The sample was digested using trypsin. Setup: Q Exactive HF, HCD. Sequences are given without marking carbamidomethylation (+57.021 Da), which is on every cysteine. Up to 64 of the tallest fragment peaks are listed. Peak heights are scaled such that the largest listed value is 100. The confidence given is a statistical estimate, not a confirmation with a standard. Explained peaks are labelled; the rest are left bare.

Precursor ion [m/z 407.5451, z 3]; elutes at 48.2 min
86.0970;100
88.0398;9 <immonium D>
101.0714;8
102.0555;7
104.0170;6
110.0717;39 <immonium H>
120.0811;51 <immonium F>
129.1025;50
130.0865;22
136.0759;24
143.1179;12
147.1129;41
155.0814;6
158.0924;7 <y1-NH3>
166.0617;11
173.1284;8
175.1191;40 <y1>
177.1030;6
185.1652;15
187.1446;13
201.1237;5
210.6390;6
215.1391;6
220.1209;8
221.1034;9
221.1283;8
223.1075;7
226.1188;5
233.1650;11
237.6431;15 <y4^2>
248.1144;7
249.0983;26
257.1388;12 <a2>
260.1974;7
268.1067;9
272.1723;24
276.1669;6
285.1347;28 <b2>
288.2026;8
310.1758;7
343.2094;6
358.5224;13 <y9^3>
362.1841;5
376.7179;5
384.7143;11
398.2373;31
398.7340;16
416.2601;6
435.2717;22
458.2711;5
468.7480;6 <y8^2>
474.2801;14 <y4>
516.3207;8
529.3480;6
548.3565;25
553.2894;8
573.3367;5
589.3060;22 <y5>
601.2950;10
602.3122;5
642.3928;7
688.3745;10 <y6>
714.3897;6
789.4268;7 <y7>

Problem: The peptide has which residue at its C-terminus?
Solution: That is arginine (R).

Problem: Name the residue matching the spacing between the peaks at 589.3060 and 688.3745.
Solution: Peak-to-peak difference 99.0685; matches valine (V), residue mass 99.0684.

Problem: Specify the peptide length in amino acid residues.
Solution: Number of residues: 10.

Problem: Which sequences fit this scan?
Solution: FHFTVDGNKR, very strong, 99%